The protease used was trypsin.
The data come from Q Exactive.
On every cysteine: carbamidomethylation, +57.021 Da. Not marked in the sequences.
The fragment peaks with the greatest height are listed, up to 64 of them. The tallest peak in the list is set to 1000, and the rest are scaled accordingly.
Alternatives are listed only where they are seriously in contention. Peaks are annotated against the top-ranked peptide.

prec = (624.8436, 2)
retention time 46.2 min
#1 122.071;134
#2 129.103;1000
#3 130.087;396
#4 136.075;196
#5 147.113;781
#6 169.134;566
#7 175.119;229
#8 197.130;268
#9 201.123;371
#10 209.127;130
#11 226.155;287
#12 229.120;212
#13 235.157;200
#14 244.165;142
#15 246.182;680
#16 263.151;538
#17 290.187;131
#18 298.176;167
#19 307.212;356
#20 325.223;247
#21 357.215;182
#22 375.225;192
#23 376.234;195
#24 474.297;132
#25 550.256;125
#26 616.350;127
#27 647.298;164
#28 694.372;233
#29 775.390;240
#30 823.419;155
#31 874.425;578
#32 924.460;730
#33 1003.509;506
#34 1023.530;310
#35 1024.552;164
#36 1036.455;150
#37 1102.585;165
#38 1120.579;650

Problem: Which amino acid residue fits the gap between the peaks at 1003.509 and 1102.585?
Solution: A residue mass of 99.068, that of valine (V), matches the observed gap of 99.076.

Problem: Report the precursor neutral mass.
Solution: In daltons, 1247.673, from (m/z − 1.00728) × 2.

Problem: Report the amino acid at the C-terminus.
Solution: Residue: lysine (K).

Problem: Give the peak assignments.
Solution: 129.103 = y1-H2O, 130.087 = y1-NH3, 136.075 = Imm-Y, 147.113 = y1, 169.134 = int. PV-CO, 197.130 = int. PV, 201.123 = int. VT, 209.127 = b2-NH3, 226.155 = b2, 229.120 = int. VE, 246.182 = y2, 298.176 = int. PVT, 307.212 = b3-H2O, 325.223 = b3, 357.215 = y3-H2O, 375.225 = y3, 474.297 = y4, 694.372 = y6, 775.390 = b7, 823.419 = y7, 924.460 = y8, 1003.509 = b9, 1023.530 = y9, 1102.585 = b10, 1120.579 = y10

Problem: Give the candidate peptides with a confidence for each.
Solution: KPVTEGYVEVK
ID confidence: secure

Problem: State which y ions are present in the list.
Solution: y1, y2, y3, y4, y6, y7, y8, y9 and y10.

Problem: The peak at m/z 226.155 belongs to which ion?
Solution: It is b2 at m/z 226.155: the first 2 residues (KP), charge 1+.

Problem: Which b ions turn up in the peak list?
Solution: b2, b3, b7, b9 and b10.